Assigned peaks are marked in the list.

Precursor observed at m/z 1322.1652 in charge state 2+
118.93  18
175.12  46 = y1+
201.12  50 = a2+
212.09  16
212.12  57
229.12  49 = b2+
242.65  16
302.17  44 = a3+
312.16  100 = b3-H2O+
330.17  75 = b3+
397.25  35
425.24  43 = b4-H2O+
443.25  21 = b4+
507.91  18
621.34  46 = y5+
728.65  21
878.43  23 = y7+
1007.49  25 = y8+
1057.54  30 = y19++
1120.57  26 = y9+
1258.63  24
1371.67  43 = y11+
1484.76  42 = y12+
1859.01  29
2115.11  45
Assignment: EVTLSPSATTTALNHLEQEGFIER (prob. 90%)
Chemical formula: C114H183N31O41 | Theoretical neutral mass: 2642.3188 Da | Error: -1.1 ppm | Intensity explained: 70% | Bonds covered: 11 of 23 | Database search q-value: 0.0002 | Neutral mass: 2642.316 Da | Residues whose order the peaks leave open: E1-V2, P6-A12, N14-H15, Q18-E19, G20-E23

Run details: Sample from Bacillus subtilis subsp. subtilis str. 168. Experimental condition: strain: 168. Proteins were digested with trypsin. What were the spectra measured on? Q Exactive.